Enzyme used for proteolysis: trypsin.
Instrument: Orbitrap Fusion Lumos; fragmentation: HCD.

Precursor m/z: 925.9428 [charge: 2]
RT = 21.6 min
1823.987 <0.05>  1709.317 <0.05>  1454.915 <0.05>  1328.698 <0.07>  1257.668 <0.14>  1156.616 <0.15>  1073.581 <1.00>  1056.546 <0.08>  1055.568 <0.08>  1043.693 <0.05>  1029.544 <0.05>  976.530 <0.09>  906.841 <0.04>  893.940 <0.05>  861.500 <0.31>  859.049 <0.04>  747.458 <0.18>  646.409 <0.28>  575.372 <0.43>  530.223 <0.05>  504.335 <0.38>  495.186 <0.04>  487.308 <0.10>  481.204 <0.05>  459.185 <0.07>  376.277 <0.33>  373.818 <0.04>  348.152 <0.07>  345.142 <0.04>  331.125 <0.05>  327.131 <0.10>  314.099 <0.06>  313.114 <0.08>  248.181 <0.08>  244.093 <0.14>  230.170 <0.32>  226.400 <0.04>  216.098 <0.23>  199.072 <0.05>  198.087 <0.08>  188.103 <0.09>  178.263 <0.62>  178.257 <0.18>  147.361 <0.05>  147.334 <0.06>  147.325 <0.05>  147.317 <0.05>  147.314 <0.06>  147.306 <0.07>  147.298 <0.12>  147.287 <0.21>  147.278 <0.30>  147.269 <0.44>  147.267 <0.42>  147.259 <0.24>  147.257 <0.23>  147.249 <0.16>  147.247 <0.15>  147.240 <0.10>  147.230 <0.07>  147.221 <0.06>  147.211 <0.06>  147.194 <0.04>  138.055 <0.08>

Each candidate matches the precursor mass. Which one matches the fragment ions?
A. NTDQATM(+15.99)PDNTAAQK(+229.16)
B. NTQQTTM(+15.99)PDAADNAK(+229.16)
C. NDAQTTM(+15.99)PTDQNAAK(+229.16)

A, that is, NTDQATM(+15.99)PDNTAAQK(+229.16). Matching b and y ions: 12 for A, 2 for B and 4 for C.

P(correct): 99%
Fragment ions: 188.10 (a2), 198.09 (b2-H2O), 199.07 (b2-NH3), 216.10 (b2), 230.17 (tag ion), 244.09 (internal-DQ), 313.11 (b3-H2O), 314.10 (b3-NH3), 327.13 (internal-PDN), 331.13 (b3), 345.14 (internal-TDQ), 376.28 (y1), 459.19 (b4), 487.31 (y2-NH3), 504.34 (y2), 530.22 (b5), 575.37 (y3), 646.41 (y4), 747.46 (y5), 861.50 (y6), 893.94 (parent-CH4SO(2+)), 976.53 (y7), 1055.57 (y8-H2O), 1056.55 (y8-NH3), 1073.58 (y8), 1156.62 (y9-CH4SO), 1257.67 (y10-CH4SO), 1328.70 (y11-CH4SO)